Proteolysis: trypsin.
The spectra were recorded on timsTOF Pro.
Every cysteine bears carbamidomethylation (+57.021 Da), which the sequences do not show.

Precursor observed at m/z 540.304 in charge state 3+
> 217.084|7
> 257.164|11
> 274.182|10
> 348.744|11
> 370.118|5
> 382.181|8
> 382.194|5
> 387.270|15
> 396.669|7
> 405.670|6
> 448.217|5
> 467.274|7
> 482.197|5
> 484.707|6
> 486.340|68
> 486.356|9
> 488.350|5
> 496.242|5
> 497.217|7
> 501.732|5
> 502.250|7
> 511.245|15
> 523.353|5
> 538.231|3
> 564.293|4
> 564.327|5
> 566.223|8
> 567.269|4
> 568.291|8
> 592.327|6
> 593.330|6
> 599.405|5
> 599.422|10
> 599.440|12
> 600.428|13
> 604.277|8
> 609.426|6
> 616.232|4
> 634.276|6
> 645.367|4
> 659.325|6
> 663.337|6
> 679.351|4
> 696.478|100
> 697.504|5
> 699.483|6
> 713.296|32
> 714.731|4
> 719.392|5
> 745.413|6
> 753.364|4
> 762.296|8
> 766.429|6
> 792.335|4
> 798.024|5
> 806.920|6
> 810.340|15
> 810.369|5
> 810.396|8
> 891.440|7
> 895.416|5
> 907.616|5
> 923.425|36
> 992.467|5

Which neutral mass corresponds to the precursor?
The value is 1617.890 Da, the product of (m/z − 1.00728) and 3.

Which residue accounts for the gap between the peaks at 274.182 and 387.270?
The gap amounts to 113.088; the matching residue is leucine or isoleucine (L/I) at residue mass 113.084.

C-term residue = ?
R (arginine).

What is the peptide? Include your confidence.
SEDPHFPIPIVIVR (secure, 99%)

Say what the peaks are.
217.084 [b2], 257.164 [y2-NH3], 274.182 [y2], 348.744 [y6++], 387.270 [y3], 396.669 [b7-H2O++], 405.670 [b7++], 486.340 [y4], 497.217 [int(DPHF)], 501.732 [b9-H2O++], 566.223 [b5], 592.327 [int(PHFPI)], 599.422 [y5], 696.478 [y6], 713.296 [b6], 766.429 [y13++], 792.335 [b7-H2O], 810.340 [b7], 923.425 [b8]